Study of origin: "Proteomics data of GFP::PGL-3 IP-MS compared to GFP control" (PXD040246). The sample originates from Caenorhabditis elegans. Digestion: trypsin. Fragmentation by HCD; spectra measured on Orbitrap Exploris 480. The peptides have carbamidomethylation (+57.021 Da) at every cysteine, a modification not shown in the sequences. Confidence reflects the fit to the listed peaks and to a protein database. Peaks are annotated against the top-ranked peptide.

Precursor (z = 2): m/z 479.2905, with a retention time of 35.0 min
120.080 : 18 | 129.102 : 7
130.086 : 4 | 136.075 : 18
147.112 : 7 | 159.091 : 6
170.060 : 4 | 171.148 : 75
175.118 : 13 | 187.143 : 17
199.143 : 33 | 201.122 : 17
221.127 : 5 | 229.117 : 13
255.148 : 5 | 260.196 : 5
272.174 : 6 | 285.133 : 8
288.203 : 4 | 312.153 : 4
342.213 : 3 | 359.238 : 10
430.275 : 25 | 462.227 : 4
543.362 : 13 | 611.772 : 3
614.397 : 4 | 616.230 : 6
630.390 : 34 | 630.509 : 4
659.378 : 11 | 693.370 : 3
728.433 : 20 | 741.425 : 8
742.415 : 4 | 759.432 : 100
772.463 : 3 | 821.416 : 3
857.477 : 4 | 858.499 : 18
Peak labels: 175.118 -> y1 +R, 288.203 -> y2 +L, 359.238 -> y3 +A, 430.275 -> y4 +A, 543.362 -> y5 +L, 630.390 -> y6 +S, 759.432 -> y7 +E, 858.499 -> y8 +V, 199.143 -> b2 +VV, 342.213 -> y3-NH3, 741.425 -> y7-H2O, 171.148 -> a2, 201.122 -> internal-SL, 229.117 -> internal-VE
Candidate: VVESLAALR
Probability: 99%
Molecular formula: C42H76N12O13 | Calculated monoisotopic mass: 956.5655 Da | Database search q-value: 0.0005 | From protein: Rho-associated protein kinase let-502 (let-502, P92199) | Location: 54-62 | Protein's organism: Caenorhabditis elegans | Measured neutral mass: 956.566 Da | Order not shown by the fragments: none